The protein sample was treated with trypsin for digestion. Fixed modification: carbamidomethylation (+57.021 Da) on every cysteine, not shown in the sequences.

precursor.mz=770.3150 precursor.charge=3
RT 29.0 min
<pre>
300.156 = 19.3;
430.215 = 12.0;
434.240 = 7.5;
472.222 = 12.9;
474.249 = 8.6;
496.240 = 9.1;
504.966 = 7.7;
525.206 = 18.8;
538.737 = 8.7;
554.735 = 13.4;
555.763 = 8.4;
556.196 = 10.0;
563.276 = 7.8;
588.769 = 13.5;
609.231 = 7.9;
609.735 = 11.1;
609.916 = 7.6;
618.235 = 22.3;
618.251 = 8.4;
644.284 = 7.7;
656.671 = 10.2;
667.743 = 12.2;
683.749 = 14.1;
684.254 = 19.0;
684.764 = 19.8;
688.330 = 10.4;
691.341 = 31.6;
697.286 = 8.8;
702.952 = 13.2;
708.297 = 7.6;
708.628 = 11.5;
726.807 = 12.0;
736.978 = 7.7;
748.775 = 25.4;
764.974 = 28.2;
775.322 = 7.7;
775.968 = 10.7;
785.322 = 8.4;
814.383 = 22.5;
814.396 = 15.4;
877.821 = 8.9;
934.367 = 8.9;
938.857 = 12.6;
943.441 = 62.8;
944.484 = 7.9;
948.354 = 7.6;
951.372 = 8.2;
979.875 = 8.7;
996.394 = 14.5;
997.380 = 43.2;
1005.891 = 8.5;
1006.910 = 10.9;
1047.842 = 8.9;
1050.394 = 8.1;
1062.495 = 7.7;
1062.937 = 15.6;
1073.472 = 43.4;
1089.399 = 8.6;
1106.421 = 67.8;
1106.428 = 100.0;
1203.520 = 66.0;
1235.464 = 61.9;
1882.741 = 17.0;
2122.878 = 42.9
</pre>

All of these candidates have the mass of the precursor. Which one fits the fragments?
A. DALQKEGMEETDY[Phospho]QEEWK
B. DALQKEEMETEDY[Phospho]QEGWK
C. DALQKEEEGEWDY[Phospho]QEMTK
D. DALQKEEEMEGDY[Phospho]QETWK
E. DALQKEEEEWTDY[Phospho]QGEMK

Result: D, DALQKEEEMEGDY[Phospho]QETWK.

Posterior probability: 0.99
Fragment annotation: y3 at 434.24, y5 at 691.34, y6 at 934.37, y7 2+ at 525.21, y8 at 1106.42, y9 at 1235.46, y9 2+ at 618.24, y10 2+ at 683.75, y16 at 2122.88, y16 3+ at 708.30, b3 at 300.16, b7 at 814.40, b8 at 943.44, b8 2+ at 472.22, b10 at 1203.52, y8-NH3 at 1089.40, y9-H2O 2+ at 609.23, y15-H2O 2+ at 996.39, b16-H2O 2+ at 979.88, y9-H2O 2+ 13C at 609.74, y10 2+ 13C at 684.25, y16 3+ 13C at 708.63